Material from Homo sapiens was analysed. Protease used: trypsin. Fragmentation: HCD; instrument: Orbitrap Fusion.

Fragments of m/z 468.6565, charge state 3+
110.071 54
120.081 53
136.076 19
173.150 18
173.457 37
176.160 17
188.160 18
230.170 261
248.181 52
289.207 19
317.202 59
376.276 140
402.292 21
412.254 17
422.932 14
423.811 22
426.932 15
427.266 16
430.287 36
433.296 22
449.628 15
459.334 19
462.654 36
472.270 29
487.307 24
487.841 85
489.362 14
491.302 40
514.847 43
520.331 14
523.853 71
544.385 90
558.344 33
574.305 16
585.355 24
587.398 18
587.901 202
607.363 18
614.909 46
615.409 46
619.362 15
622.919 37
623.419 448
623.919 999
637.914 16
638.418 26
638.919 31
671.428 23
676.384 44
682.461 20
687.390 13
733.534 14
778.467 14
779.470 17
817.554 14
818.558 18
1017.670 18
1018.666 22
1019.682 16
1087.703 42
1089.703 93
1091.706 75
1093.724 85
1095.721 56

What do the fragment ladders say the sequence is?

A neutral mass of 1402.948 Da follows from the precursor at m/z 468.6565 with charge 3+.

Here is the b series, read from the N-terminus and starting from a proton (1.007):
b1 317.202: +316.195 = S with the terminal +229.16
b2 430.287: +113.085 = L/I
b3 487.307: +57.020 = G
b4 558.344: +71.037 = A
b5 671.428: +113.084 = L/I
From the last b ion up to MH+ less water: 714.52 = possibly K(+229.16) + K(+229.16)

Reading, N- to C-terminus: (tmt)-SLGAL[gap 714.52] (unresolved stretches are given as masses). Mass does not tell L from I, so L stands for either.

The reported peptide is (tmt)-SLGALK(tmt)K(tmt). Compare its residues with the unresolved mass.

714.52 Da is K(tmt)K(tmt), whose residues add up to 714.516.
The peptide's calculated mass is 1402.948 Da.

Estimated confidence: 0.99
Peak assignments: cleaved tag 230.170, a1 289.207, b1 317.202, y1 376.276, a2 402.292, y3 2+ 423.811, b2 430.287, y4 2+ 459.334, precursor-H2O 3+ 462.654, b3 487.307, y5 2+ 487.841, b6 2+ 514.847, y6 2+ 544.385, b4 558.344, b5 671.428, y2 733.534